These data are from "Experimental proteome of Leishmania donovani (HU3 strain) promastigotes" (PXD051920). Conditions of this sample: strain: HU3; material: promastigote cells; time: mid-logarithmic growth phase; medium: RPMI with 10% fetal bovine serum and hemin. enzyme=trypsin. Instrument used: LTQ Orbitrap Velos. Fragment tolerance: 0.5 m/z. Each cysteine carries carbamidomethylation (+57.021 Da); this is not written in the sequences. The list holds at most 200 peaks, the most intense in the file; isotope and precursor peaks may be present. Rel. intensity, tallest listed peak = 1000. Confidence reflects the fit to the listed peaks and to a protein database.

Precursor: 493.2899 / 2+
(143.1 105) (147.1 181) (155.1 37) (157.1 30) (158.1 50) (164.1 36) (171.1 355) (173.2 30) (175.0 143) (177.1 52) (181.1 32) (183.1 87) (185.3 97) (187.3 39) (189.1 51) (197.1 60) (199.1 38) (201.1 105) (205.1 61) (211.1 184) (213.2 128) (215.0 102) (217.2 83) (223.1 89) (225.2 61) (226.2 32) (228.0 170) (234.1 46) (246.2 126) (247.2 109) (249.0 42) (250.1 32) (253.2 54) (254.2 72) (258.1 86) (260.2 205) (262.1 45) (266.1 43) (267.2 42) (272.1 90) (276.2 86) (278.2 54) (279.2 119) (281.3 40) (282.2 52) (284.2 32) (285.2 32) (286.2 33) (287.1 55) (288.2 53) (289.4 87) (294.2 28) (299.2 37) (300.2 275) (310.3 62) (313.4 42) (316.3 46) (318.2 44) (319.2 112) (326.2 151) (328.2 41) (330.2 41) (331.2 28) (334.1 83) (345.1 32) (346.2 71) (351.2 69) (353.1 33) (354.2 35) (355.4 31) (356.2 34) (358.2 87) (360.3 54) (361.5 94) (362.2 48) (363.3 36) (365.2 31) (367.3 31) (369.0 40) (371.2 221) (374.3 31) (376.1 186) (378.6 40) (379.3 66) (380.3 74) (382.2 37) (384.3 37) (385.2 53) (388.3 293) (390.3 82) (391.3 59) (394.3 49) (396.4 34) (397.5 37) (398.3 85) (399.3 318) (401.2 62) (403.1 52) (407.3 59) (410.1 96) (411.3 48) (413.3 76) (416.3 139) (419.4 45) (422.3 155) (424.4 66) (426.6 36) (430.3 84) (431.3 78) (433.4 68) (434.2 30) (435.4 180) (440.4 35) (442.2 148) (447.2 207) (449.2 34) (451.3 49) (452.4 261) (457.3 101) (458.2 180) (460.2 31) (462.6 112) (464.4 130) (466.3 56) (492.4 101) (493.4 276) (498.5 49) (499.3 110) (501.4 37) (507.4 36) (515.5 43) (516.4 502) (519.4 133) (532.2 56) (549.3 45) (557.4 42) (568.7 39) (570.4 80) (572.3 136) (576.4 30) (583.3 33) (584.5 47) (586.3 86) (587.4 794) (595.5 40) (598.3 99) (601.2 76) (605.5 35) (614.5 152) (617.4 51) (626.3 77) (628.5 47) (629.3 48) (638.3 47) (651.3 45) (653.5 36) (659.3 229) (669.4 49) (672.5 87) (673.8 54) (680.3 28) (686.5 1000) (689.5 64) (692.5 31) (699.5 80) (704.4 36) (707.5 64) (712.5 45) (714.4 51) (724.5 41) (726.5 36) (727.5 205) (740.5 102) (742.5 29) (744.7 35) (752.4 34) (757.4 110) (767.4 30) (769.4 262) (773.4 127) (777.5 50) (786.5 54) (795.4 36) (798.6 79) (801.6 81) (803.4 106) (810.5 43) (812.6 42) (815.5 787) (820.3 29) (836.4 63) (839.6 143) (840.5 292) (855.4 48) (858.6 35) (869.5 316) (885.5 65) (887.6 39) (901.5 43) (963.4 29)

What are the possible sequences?
AVEVAQQLK
Conf.: confident, 99%

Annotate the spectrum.
143.1,a2
147.1,y1
171.1,b2
260.2,y2
272.1,a3
282.2,b3-H2O
300.2,b3
388.3,y3
399.3,b4
499.3,y4-NH3
516.4,y4
570.4,y5-NH3 or a6
587.4,y5
598.3,b6
686.5,y6
726.5,b7
815.5,y7

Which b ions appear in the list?
b2, b3, b4, b6 and b7.

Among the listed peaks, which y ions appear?
y1, y2, y3, y4, y5, y6 and y7.

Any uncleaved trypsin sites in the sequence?
None.

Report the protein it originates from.
Calpain cysteine protease family protein (CGC21_31215, A0A504XFE1), residues 1744 to 1752 (not unique: other genes encoding it, 3).